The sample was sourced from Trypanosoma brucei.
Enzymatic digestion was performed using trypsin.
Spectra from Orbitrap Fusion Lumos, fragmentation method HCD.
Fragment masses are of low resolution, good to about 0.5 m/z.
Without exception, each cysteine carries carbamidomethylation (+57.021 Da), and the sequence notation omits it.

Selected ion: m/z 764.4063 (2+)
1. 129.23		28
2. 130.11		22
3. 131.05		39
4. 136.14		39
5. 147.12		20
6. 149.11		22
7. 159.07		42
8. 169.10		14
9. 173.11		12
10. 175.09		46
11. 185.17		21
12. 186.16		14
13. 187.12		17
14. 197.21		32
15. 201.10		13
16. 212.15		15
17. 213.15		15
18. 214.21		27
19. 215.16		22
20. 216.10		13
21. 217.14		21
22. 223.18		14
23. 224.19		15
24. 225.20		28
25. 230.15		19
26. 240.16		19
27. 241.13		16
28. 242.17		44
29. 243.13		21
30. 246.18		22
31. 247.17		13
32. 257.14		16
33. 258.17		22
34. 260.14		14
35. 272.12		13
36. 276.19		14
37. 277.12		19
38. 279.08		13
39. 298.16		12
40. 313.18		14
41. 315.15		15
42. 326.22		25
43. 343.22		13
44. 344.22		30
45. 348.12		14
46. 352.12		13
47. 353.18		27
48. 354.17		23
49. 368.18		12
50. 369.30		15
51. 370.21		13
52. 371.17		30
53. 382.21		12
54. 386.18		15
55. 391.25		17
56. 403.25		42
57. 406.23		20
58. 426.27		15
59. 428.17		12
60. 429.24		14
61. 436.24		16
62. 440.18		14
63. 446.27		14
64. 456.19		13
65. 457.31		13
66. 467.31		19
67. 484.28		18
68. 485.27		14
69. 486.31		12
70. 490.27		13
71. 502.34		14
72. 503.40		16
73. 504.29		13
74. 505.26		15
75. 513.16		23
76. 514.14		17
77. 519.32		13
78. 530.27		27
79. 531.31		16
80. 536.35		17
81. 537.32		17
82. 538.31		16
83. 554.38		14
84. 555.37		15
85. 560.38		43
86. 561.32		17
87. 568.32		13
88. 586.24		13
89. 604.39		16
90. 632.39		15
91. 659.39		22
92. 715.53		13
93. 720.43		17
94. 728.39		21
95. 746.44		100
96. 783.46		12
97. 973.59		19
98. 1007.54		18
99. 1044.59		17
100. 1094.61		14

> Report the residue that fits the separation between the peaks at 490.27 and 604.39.
The residue mass of asparagine (N) is 114.04, which matches the gap of 114.12.

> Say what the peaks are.
147.12 (y1), 276.19 (y2), 391.25 (y3), 490.27 (y4), 604.39 (y5), 973.59 (y8), 1044.59 (y9), 242.17 (b2), 371.17 (b3), 484.28 (b4), 555.37 (b5), 224.19 (b2-H2O), 225.20 (b2-NH3), 353.18 (b3-H2O), 467.31 (b4-NH3), 214.21 (a2), 343.22 (a3), 456.19 (a4)

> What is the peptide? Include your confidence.
QLELALQQNVDEK
Confidence in the match: 99%

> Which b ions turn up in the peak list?
b2, b3, b4 and b5.